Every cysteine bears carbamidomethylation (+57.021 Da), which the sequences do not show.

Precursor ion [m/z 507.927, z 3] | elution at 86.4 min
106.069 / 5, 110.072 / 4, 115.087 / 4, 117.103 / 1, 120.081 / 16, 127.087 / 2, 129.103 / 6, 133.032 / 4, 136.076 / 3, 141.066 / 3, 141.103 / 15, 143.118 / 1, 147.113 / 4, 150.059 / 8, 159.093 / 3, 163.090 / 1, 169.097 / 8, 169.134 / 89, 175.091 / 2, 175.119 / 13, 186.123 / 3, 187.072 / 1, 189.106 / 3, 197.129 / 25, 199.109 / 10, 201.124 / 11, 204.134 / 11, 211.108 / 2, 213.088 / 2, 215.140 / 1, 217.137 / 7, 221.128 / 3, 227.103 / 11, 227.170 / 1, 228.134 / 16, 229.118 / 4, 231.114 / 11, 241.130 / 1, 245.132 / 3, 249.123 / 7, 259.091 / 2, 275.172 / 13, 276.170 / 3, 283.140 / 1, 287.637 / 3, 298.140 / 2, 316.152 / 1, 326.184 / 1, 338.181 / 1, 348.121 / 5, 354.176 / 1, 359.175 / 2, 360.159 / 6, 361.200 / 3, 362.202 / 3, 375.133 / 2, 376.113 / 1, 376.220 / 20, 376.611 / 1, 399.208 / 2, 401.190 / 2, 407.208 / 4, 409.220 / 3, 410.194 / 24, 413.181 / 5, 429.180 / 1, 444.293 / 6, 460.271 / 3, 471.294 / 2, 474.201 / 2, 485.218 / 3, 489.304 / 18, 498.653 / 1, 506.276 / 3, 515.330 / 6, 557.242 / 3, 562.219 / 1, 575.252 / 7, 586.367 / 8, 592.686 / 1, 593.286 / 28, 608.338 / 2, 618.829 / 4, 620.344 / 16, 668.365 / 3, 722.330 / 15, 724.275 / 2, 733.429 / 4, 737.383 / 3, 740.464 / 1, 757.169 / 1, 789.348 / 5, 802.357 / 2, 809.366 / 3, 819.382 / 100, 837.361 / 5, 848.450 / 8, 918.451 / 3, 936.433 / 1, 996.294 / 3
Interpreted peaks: 129.103 y1-H2O | 147.113 y1 | 186.123 y2-H2O | 204.134 y2 | 211.108 b2-NH3 | 228.134 b2 | 275.172 y3 | 359.175 b3 | 376.220 y4 | 471.294 y5-H2O | 474.201 b4 | 489.304 y5 | 557.242 b5-H2O | 575.252 b5 | 620.344 y6 | 733.429 y7 | 789.348 b7 | 848.450 y8
Assignment: VQMDTVDLMLTAGK, 0.99
Elemental formula: C64H112N16O22S2
Share of listed intensity explained: 20%
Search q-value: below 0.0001
Measured neutral mass: 1520.759 Da
Residues whose order the peaks leave open: V1-Q2

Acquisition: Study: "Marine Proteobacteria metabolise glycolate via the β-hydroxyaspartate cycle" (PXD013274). The sample material stems from Paracoccus denitrificans PD1222. Recorded for this sample: strain: PD1222; material: cells; time: mid-exponential phase; extract: SDS lysate, tryptic peptides (SP3). The proteins had been digested by trypsin. Measured on Q Exactive.